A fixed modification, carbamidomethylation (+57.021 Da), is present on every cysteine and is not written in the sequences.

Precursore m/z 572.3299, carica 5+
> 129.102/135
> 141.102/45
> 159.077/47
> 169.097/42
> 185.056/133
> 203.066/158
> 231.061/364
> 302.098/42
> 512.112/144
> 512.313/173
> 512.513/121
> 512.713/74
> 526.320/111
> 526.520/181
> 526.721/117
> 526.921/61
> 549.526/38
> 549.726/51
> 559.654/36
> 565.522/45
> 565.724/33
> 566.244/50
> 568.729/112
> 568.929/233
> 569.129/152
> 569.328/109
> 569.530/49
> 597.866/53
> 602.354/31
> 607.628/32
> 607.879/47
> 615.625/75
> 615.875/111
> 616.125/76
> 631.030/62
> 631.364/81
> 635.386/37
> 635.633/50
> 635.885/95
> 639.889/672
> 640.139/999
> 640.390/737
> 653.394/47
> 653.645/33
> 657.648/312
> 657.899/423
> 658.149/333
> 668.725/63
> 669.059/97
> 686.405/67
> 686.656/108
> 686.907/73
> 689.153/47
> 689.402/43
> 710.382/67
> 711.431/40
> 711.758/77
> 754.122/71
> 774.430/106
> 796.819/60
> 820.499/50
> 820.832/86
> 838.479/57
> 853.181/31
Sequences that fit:
  DDAPAKKKLSKKKLARQKEKMMRE (99%)
Mods: none; Formula: C122H221N39O35S2; Theoretical neutral mass: 2856.6154 Da; Error: -0.8 ppm; Cleavages seen: 11 of 23; Protein: Large ribosomal subunit protein uL22 (LOC113503318, A0A7E5WJV7); Observed mass: 2856.613 Da; Order taken from the database: S10-K11, L14-K20, M21-E24
Annotation: 566.244 [y4]; 710.382 [y11 2+]; 774.430 [y12 2+]; 838.479 [y13 2+]; 631.030 [y15 3+]; 668.725 [y16 3+]; 754.122 [y18 3+]; 796.819 [y19 3+]; 820.499 [y20 3+]; 512.112 [y21 5+]; 526.320 [y22 5+]; 231.061 [b2]; 302.098 [b3]; 203.066 [a2]; 568.729 [precursor-H2O 5+]; 568.929 [precursor-NH3 5+]; 512.313 [y21 5+ iso1]; 512.513 [y21 5+ iso2]; 512.713 [y21 5+ iso3]; 526.520 [y22 5+ iso1]; 526.721 [y22 5+ iso2]; 526.921 [y22 5+ iso3]; 569.129 [precursor-NH3 5+ iso1]; 569.328 [precursor-NH3 5+ iso2]; 569.530 [precursor-NH3 5+ iso3]; 631.364 [y15 3+ iso1]; 669.059 [y16 3+ iso1]; 820.832 [y20 3+ iso1]

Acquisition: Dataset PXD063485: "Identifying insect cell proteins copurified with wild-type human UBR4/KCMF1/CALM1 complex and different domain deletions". The sample was sourced from Trichoplusia ni. Conditions of this sample: strain: High Five cells; material: purified recombinant human UBR4/KCMF1/CALM1 complex with copurified insect proteins; extract: HisTrap affinity and size-exclusion purification. Proteins were digested with Asp-N. Instrument: Orbitrap Exploris 480 (fragmentation by HCD).